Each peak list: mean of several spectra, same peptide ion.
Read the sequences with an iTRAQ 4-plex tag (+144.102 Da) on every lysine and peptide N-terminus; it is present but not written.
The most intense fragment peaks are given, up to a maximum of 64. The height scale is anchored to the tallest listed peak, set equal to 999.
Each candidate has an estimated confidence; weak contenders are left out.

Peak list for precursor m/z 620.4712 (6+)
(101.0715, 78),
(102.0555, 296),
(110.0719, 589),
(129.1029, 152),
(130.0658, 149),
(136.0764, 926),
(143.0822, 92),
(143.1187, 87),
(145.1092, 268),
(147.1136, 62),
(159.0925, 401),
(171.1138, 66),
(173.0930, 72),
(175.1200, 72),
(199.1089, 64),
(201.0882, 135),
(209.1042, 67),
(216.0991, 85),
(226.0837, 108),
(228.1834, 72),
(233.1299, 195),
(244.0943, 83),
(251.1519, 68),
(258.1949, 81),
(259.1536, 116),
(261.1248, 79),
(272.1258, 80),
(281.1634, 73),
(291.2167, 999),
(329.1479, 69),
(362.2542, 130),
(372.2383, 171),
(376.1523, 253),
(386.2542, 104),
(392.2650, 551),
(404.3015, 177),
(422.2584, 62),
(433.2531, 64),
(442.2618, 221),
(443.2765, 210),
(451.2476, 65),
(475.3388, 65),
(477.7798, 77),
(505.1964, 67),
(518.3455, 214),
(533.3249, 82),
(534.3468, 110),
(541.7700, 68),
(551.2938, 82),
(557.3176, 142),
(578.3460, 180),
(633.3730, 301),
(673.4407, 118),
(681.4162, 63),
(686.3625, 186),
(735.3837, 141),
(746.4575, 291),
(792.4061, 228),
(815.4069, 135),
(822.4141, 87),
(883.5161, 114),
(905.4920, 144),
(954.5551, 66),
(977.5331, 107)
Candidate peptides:
1) NLANEENTPTAPHLIENQYAAEAPYDEWTK - 90%
Modifications: only the fixed ones
Calculated mass: 3716.7838 Da
Share of listed intensity explained: 64%
Species: Plasmodium falciparum
Order not fixed by the main ion series: N7-A23, P24-Y25, D26-E27
Peak annotations:
101.0715,imm(Q)
102.0555,imm(E)
110.0719,imm(H)
136.0764,imm(Y)
143.0822,AA internal
145.1092,whole tag
159.0925,imm(W)
171.1138,TP-CO internal
173.0930,TA internal
199.1089,TP internal
201.0882,AE internal
216.0991,NT internal
226.0837,NE-H2O internal
233.1299,PY-CO internal
244.0943,NE internal
251.1519,HL internal
259.1536,b(1)
261.1248,PY internal
272.1258,AAE internal
281.1634,y(3)-NH3^2
291.2167,y(1)
372.2383,b(2)
376.1523,PYD internal
392.2650,y(2)
443.2765,b(3)
505.1964,PYDE internal
541.7700,y(7)^2
557.3176,b(4)
578.3460,y(3)
686.3625,b(5)
815.4069,b(6)
822.4141,y(5)

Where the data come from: The sample originates from Plasmodium falciparum. Note that fragmentation was by HCD.